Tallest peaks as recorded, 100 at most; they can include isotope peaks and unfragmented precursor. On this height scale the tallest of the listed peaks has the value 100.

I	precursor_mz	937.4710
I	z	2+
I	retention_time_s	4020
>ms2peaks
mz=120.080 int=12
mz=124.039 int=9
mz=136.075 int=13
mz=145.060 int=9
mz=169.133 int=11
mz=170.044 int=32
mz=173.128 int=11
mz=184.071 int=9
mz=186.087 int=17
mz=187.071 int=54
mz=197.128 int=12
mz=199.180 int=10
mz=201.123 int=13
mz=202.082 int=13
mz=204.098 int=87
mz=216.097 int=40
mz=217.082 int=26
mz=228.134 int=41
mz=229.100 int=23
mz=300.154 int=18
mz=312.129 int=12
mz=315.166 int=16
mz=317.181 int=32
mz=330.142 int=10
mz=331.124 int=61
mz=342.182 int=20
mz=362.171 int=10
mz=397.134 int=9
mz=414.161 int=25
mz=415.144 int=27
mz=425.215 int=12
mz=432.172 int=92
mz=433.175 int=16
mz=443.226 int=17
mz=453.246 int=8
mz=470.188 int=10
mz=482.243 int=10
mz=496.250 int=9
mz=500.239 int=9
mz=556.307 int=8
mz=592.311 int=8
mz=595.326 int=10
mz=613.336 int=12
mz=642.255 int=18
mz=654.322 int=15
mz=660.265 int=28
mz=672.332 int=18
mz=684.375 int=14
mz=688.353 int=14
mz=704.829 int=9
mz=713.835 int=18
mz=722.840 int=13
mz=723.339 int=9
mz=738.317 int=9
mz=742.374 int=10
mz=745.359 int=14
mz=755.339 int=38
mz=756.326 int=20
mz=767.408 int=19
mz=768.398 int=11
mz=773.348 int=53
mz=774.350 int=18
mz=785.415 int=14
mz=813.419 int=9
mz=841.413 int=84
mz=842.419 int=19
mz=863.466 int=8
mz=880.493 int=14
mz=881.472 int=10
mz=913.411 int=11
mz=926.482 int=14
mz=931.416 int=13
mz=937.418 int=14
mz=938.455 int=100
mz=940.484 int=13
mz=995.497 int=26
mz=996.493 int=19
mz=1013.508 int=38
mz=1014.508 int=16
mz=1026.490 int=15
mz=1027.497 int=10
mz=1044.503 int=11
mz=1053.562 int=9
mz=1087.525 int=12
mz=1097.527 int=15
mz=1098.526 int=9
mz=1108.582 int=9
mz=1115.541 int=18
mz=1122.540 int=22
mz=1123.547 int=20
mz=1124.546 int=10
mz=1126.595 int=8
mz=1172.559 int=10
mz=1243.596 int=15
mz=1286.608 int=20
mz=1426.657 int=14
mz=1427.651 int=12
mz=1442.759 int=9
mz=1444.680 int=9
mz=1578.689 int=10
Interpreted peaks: [(204.098, "y2 +NA"), (317.181, "y3 +L"), (1442.759, "y15"), (216.097, "b2 +TN"), (331.124, "b3 +D"), (432.172, "b4 +T"), (660.265, "b6 +PM"), (773.348, "b7 +I"), (931.416, "b9 +GT"), (1044.503, "b10 +L"), (1115.541, "b11 +A"), (1172.559, "b12 +G"), (1243.596, "b13 +A"), (1444.680, "b15 +NS"), (186.087, "y2-H2O"), (187.071, "y2-NH3"), (300.154, "y3-NH3"), (742.374, "y8-NH3"), (414.161, "b4-H2O"), (415.144, "b4-NH3"), (642.255, "b6-H2O"), (755.339, "b7-H2O"), (756.326, "b7-NH3"), (913.411, "b9-H2O"), (1026.490, "b10-H2O"), (1097.527, "b11-H2O"), (1426.657, "b15-H2O"), (173.128, "internal-SL-CO"), (184.071, "internal-NS-H2O"), (201.123, "internal-SL"), (202.082, "internal-NS"), (217.082, "internal-DT"), (228.134, "internal-LN"), (229.100, "internal-PM"), (315.166, "internal-NSL"), (330.142, "internal-GANS"), (342.182, "internal-PMI"), (613.336, "internal-PMIGTL"), (433.175, "b4 M+1"), (774.350, "b7 M+1"), (1027.497, "b10-H2O M+1"), (1098.526, "b11-H2O M+1"), (1427.651, "b15-H2O M+1")]
Interpretation: TNDTPMIGTLAGANSLLNA
Confidence in the match: very high, 99%
Close rivals: nothing close
Modifications: none
Elemental formula: C78H132N22O29S
Cleavages seen: 13 of 18
From protein: Glycinin G1 (GY1, P04776)
Position in protein: 436-454
Protein's organism: Glycine max
Precursor neutral mass: 1872.927 Da
Peptide ends: one end was not made by the enzyme

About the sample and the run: Sample details: organism: Glycine max; material: soybean protein isolate; extract: alkaline extraction, acid precipitation, soluble at pH 7.2, ultrafiltration 3 kDa. The protease used was trypsin. Peptides were fragmented with HCD and the spectra were recorded on Orbitrap Exploris 480.